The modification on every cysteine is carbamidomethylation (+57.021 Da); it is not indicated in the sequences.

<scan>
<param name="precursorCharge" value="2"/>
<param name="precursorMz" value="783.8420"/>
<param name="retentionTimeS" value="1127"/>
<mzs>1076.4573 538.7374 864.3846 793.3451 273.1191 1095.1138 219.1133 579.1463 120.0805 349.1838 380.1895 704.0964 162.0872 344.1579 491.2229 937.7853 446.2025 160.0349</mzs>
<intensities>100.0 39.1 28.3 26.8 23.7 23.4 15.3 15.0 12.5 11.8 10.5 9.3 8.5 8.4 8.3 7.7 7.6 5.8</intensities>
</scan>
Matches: {"FASGQPDAGQGSDSSR": "90%"}
Modifications: none
Chemical formula: C62H95N21O27
Calculated monoisotopic mass: 1565.6706 Da
Matched intensity: 78%
Backbone bonds with an ion: 5 of 15
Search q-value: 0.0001
Source protein: RRM domain-containing protein (TGGT1_206670, S7UUT7)
Position in protein: 260-275
Species: Toxoplasma gondii
Order taken from the database: F1-A2, S3-Q5, P6-D7, G9-D13, S14-R16
Assignments:
m/z 120.0805: immonium F
m/z 219.1133: b(2)
m/z 273.1191: int(SGQ)
m/z 344.1579: int(ASGQ)
m/z 349.1838: y(3)
m/z 446.2025: y(4)-H2O
m/z 491.2229: b(5)
m/z 538.7374: y(11)^2
m/z 793.3451: y(8)
m/z 864.3846: y(9)
m/z 1076.4573: y(11)

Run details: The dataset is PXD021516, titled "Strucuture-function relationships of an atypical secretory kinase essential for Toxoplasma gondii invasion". The sample was obtained from Toxoplasma gondii GT1. RON4 immunoprecipitate run into SDS-PAGE gel, in-gel trypsin digestion, nanoLC (Easy nLC 1000, C18) on Q Exactive Plus Orbitrap. The proteins were cleaved with trypsin. The instrument used was Q Exactive Plus.